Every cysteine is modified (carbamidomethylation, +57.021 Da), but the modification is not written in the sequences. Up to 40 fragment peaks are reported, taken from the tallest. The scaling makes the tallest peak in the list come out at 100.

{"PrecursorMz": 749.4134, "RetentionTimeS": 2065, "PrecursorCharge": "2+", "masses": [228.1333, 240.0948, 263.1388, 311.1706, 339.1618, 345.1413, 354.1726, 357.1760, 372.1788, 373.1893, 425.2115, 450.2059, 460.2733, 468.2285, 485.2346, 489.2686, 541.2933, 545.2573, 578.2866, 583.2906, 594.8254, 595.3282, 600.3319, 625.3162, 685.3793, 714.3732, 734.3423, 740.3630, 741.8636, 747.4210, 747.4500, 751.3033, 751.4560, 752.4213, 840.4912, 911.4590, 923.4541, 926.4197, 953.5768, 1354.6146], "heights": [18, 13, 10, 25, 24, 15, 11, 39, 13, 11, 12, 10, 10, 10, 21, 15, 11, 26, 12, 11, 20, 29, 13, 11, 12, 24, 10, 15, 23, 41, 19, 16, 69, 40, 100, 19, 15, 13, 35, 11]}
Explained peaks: y8 = 840.4912, y9 +L = 953.5768, b5 = 545.2573
Peptide call: ISSEQLPQQAGIVK (prob. 60%); or none of these (prob. 40%)

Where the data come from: Organism of origin: Arabidopsis thaliana. The digestion used trypsin. For these measurements the instrument was maXis.